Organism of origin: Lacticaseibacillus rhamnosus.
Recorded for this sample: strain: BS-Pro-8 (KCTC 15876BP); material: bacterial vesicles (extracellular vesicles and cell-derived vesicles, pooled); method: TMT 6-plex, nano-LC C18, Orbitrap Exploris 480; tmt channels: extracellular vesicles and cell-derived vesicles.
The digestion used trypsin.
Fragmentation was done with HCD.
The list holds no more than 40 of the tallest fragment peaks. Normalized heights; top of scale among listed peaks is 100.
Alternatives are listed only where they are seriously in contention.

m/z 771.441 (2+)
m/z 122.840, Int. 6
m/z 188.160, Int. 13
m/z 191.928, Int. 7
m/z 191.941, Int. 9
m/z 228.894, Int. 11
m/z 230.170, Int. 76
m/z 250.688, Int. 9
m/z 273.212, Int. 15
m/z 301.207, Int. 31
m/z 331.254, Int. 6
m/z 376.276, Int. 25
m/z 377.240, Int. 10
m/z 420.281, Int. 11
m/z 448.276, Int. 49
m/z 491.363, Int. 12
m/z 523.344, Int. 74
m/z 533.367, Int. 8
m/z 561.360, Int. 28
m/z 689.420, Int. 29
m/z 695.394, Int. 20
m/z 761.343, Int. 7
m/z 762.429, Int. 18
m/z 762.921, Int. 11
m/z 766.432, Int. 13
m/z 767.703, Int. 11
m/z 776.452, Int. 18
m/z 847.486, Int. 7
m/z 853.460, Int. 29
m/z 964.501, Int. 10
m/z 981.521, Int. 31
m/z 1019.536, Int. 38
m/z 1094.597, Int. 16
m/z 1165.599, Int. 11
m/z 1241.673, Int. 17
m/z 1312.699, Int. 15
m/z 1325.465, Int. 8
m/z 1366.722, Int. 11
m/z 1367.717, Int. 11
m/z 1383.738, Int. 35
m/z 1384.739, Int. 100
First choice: [TMT6plex]-AFIQSAGDFK[TMT6plex] (high, 99%)
Chemical formula: C66[13C]8H114N14[15N]2O19
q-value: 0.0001
Source protein: CTP synthase (pyrG, A0A0E3CKW0)
Taxon: Lacticaseibacillus rhamnosus
Residues whose order the peaks leave open: G7-D8
Identified fragments:
m/z 122.840, Int. 6 <unassigned>
m/z 188.160, Int. 13 <unassigned>
m/z 191.928, Int. 7 <unassigned>
m/z 191.941, Int. 9 <unassigned>
m/z 228.894, Int. 11 <unassigned>
m/z 230.170, Int. 76 <tag ion>
m/z 250.688, Int. 9 <unassigned>
m/z 273.212, Int. 15 <a1+>
m/z 301.207, Int. 31 <b1+>
m/z 331.254, Int. 6 <unassigned>
m/z 376.276, Int. 25 <y1+>
m/z 377.240, Int. 10 <unassigned>
m/z 420.281, Int. 11 <a2+>
m/z 448.276, Int. 49 <b2+>
m/z 491.363, Int. 12 <unassigned>
m/z 523.344, Int. 74 <y2+>
m/z 533.367, Int. 8 <a3+>
m/z 561.360, Int. 28 <b3+>
m/z 689.420, Int. 29 <b4+>
m/z 695.394, Int. 20 <y4+>
m/z 761.343, Int. 7 <unassigned>
m/z 762.429, Int. 18 <p-H2O++>
m/z 762.921, Int. 11 <p-NH3++>
m/z 766.432, Int. 13 <y5+>
m/z 767.703, Int. 11 <unassigned>
m/z 776.452, Int. 18 <b5+>
m/z 847.486, Int. 7 <b6+>
m/z 853.460, Int. 29 <y6+>
m/z 964.501, Int. 10 <y7-NH3+>
m/z 981.521, Int. 31 <y7+>
m/z 1019.536, Int. 38 <b8+>
m/z 1094.597, Int. 16 <y8+>
m/z 1165.599, Int. 11 <unassigned>
m/z 1241.673, Int. 17 <y9+>
m/z 1312.699, Int. 15 <unassigned>
m/z 1325.465, Int. 8 <unassigned>
m/z 1366.722, Int. 11 <unassigned>
m/z 1367.717, Int. 11 <unassigned>
m/z 1383.738, Int. 35 <unassigned>
m/z 1384.739, Int. 100 <unassigned>